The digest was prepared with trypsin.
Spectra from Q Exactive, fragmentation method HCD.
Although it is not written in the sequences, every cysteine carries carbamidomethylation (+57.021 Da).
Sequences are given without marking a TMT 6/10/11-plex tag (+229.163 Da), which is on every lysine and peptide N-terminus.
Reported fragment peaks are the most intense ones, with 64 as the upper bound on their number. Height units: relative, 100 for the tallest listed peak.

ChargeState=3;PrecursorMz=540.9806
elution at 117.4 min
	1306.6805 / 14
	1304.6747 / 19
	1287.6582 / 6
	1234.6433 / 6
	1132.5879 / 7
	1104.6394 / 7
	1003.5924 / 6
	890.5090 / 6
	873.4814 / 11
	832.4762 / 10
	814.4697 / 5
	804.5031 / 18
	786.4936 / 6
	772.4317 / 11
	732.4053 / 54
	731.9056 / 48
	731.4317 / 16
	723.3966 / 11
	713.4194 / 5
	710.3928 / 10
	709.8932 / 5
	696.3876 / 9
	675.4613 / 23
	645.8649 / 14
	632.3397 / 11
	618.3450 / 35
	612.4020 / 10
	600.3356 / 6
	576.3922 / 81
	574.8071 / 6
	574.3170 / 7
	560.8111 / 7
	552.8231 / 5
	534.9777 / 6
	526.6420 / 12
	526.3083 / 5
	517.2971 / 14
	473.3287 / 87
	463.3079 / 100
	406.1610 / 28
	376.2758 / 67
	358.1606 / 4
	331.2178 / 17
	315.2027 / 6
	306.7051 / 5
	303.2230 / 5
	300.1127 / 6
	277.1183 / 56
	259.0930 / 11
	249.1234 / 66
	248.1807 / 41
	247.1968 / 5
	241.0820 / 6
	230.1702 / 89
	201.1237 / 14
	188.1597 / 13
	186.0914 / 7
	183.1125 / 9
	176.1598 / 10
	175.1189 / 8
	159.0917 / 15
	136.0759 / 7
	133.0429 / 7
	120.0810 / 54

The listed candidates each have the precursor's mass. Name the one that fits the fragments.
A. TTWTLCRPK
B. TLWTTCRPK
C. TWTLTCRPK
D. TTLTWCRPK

Choose C, TWTLTCRPK. Compare the matched b and y ions: 8 for A, 8 for B, 13 for C and 6 for D.

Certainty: high, 99%
Interpreted peaks: immonium C(cam) = 133.0429, immonium W = 159.0917, cleaved tag = 230.1702, a1 = 303.2230, y3-17^2+ = 306.7051, b1 = 331.2178, y1 = 376.2758, y2 = 473.3287, b2 = 517.2971, prec-18^3+ = 534.9777, y7^2+ = 552.8231, b7^2+ = 574.8071, b3-18 = 600.3356, y3-17 = 612.4020, b3 = 618.3450, y8^2+ = 645.8649, b4-18 = 713.4194, b4 = 731.4317, y4-17 = 772.4317, b5-18 = 814.4697, b5 = 832.4762, y5-17 = 873.4814, y5 = 890.5090, y6 = 1003.5924, y7 = 1104.6394